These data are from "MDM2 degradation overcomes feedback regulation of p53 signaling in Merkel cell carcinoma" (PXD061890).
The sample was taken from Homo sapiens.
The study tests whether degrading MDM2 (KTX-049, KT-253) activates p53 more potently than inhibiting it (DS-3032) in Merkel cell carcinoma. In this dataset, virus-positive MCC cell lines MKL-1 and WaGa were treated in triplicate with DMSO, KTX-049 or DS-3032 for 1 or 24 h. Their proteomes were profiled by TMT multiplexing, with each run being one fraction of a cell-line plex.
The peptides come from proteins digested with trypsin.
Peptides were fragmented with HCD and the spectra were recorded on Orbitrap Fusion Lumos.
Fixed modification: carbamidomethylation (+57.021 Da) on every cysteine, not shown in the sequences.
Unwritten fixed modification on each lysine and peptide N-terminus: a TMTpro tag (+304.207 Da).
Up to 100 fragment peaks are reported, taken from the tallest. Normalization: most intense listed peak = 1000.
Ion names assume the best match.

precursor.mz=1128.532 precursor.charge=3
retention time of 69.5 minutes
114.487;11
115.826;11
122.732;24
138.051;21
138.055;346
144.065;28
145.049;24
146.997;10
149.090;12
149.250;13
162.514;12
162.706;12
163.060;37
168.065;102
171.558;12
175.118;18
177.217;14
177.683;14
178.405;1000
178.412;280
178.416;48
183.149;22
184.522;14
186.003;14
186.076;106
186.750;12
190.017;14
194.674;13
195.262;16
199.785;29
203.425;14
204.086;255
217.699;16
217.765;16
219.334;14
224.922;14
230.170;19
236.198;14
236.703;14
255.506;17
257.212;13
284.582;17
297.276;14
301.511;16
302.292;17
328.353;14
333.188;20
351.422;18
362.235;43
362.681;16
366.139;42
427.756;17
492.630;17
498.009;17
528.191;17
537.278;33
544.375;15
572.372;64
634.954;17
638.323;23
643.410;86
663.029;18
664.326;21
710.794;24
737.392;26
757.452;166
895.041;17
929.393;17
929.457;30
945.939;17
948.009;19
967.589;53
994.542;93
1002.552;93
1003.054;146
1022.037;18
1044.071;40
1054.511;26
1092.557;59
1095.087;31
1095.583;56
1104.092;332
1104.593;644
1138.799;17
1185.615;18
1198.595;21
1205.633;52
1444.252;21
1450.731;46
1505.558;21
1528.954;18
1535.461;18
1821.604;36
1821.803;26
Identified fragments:
ion	m/z
y1	175.12
y3	333.19
y5	537.28
y6	638.32
y7	737.39
b1	362.24
b3	572.37
b4	643.41
b5	757.45
b7	967.59
a3	544.38
oxonium HexNAc fragment	138.06
oxonium HexNAc fragment	144.07
oxonium HexNAc-2H2O	168.07
oxonium HexNAc-H2O	186.08
oxonium HexNAc	204.09
oxonium HexHexNAc	366.14
oxonium Hex2HexNAc	528.19
Y0++	1002.55
Y1++	1104.09
Y2++	1205.63
Y0++ M+1	1003.05
Y1++ M+1	1104.59
Peptide matches:
- GPLANPIWN[+1378.4757]VTGFTGR as its M+1 isotope 90%
Molecular formula: C138[13C]7H229N25[15N]2O64
Calculated monoisotopic mass: 3381.5670 Da
Intensity explained: 50%
Precursor neutral mass: 3382.574 Da (M+1 peak)
Residues the ladder does not order: P2-L3, P6-I7, W8-N9, G12-F13, T14-G15